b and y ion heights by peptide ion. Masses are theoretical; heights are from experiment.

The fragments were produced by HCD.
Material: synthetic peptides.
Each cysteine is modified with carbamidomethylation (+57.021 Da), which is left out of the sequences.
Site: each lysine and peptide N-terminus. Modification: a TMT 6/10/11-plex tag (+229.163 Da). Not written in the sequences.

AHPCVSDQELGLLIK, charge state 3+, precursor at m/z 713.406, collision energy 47
219.637	4	b2(2+)
268.163	3	b3(2+)
301.207	49	b1
348.178	29	b4(2+)
376.276	52	y1
397.713	7	b5(2+)
438.266	100	b2
441.229	4	b6(2+)
489.360	28	y2
498.742	13	b7(2+)
535.319	2	b3
562.771	3	b8(2+)
602.444	12	y3
627.293	2	b9(2+)
695.350	3	b4
715.528	2	y4
772.549	5	y5
794.418	2	b5
881.450	1	b6
996.477	4	b7

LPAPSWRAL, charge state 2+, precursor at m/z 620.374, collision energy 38
132.102	2	y1
203.139	3	y2
343.254	79	b1
359.240	2	y3
365.206	3	y6(2+)
440.307	3	b2
511.344	20	b3
519.308	14	b7(2+)
545.319	2	y4
554.827	3	b8(2+)
632.352	1	y5
729.404	12	y6
800.441	4	y7
881.508	4	b6
897.494	100	y8

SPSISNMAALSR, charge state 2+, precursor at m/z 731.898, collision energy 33
175.119	27	y1
262.151	6	y2
317.202	100	b1
375.235	3	y3
446.272	4	y4
501.287	8	b3
517.309	3	y5
573.800	9	y11(2+)
614.371	13	b4
648.350	7	y6
701.403	11	b5
762.393	6	y7
815.446	17	b6
849.425	17	y8
946.487	7	b7
962.509	5	y9
1017.524	13	b8
1049.541	7	y10
1088.561	14	b9
1146.594	88	y11
1201.645	6	b10
1288.677	7	b11

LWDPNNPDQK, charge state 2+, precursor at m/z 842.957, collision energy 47
343.254	100	b1
376.276	31	y1
504.334	41	y2
529.334	16	b2
619.361	4	y3
644.361	45	b3
716.414	16	y4
830.457	2	y5
855.456	2	b5
1041.553	2	y7

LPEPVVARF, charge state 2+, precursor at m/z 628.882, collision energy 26
322.187	1	y2
343.254	74	b1
393.224	2	y3
457.758	1	y8(2+)
546.342	17	b8(2+)
569.350	22	b3
688.414	27	y6
765.471	12	b5
817.457	1	y7
864.539	6	b6
914.509	100	y8
935.576	3	b7

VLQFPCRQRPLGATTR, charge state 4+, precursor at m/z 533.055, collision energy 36
175.119	33	y1
329.239	17	b1
442.323	42	b2
472.269	25	b9(3+)
505.273	33	y5
570.381	75	b3
600.993	17	y15(3+)
618.357	17	y6
618.684	8	b14(3+)
652.366	17	b15(3+)
658.354	100	y11(2+)
715.410	42	y7
717.450	17	b4

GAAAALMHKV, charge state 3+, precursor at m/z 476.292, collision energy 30
287.192	1	b1
306.705	65	y3(2+)
358.229	2	b2
372.225	22	y4(2+)
428.767	6	y5(2+)
429.266	8	b3
464.286	2	y6(2+)
475.344	76	y2
476.765	21	b8(2+)
499.805	1	y7(2+)
500.303	26	b4
571.340	100	b5
612.403	64	y3
684.424	77	b6
743.444	24	y4
815.465	43	b7
856.528	3	y5

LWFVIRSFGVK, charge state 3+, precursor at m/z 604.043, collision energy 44
343.254	76	b1
376.276	100	y1
475.344	20	y2
522.831	17	b6(2+)
529.334	41	b2
532.366	61	y3
641.398	12	y9(2+)
668.392	7	b9(2+)
676.402	71	b3
679.434	29	y4
734.437	46	y10(2+)
766.466	44	y5
775.470	54	b4
888.555	15	b5

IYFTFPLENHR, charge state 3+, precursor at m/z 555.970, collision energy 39
175.119	25	y1
312.178	7	y2
334.677	4	y5(2+)
343.254	36	b1
383.204	27	y6(2+)
426.221	20	y3
456.738	2	y7(2+)
506.318	62	b2
555.263	38	y4
653.386	58	b3
668.347	44	y5
754.434	55	b4
765.400	100	y6
901.502	7	b5
912.469	5	y7
1013.516	1	y8

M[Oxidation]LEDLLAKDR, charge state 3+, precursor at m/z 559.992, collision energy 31
175.119	35	y1
472.808	100	y6(2+)
530.322	9	y7(2+)
651.385	4	y9(2+)
734.359	22	b4
752.428	22	b9(2+)
847.443	4	b5

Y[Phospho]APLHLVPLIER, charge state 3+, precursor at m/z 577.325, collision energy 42
175.119	28	y1
304.162	3	y2
314.195	3	y5(2+)
417.246	4	y3
446.220	40	b5(2+)
473.200	13	b1
502.762	5	b6(2+)
530.330	5	y4
544.237	49	b2
552.296	2	b7(2+)
627.382	69	y5
629.388	3	y11(2+)
641.290	15	b3
726.451	14	y6
754.374	100	b4
839.535	22	y7
891.433	4	b5
976.594	5	y8

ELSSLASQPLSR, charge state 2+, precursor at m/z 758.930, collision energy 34
175.119	3	y1
359.213	6	b1
472.288	4	y4
559.329	1	b3
646.361	2	b4
758.416	1	y7
759.445	100	b5
830.482	2	b6
917.514	1	b7
958.532	1	y9
1045.564	3	y10
1158.648	2	y11